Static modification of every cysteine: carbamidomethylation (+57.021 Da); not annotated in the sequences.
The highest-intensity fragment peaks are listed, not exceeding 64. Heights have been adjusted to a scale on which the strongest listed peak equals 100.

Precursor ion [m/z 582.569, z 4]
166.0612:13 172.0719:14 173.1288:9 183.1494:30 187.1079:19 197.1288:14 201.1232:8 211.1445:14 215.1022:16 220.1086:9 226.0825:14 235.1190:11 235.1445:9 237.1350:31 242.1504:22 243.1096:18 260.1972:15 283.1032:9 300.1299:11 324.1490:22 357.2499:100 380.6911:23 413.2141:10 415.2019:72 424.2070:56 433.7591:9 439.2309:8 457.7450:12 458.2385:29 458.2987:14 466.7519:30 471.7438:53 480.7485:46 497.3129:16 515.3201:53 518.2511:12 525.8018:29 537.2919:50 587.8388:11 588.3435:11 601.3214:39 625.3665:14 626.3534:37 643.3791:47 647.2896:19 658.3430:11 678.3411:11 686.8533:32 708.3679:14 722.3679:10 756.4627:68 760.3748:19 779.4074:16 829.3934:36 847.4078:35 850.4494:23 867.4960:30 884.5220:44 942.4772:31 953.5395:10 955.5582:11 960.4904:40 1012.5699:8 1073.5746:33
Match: VHGSHELSILQNGAQLQGTPIK, confident
Modifications: none | Chemical formula: C101H167N31O32 | Calculated mass: 2326.2393 Da | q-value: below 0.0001
Fragment ions:
166.0612 13 none
172.0719 14 internal NG
173.1288 9 internal LS-28
183.1494 30 internal PI-28
187.1079 19 none
197.1288 14 none
201.1232 8 internal LS
211.1445 14 internal PI
215.1022 16 none
220.1086 9 none
226.0825 14 none
235.1190 11 none
235.1445 9 none
237.1350 31 b2
242.1504 22 internal LQ
243.1096 18 internal QN
260.1972 15 y2
283.1032 9 none
300.1299 11 internal QNG
324.1490 22 b6(2+)
357.2499 100 y3
380.6911 23 b7(2+)
413.2141 10 internal LQNG
415.2019 72 b8-18(2+)
424.2070 56 b8(2+)
433.7591 9 y8-18(2+)
439.2309 8 b12(3+)
457.7450 12 none
458.2385 29 b13(3+)
458.2987 14 y4
466.7519 30 none
471.7438 53 b9-18(2+)
480.7485 46 b9(2+)
497.3129 16 y5-18
515.3201 53 y5
518.2511 12 b5
525.8018 29 none
537.2919 50 b10(2+)
587.8388 11 none
588.3435 11 none
601.3214 39 b11(2+)
625.3665 14 y6-18
626.3534 37 y6-17
643.3791 47 y6
647.2896 19 b6
658.3430 11 b12(2+)
678.3411 11 b13-17(2+)
686.8533 32 b13(2+)
708.3679 14 none
722.3679 10 b14(2+)
756.4627 68 y7
760.3748 19 b7
779.4074 16 none
829.3934 36 b8-18
847.4078 35 b8
850.4494 23 none
867.4960 30 y8-17
884.5220 44 y8
942.4772 31 b9-18
953.5395 10 none
955.5582 11 y9
960.4904 40 b9
1012.5699 8 none
1073.5746 33 b10

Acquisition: The protease here was trypsin. Peptide fragmentation: HCD.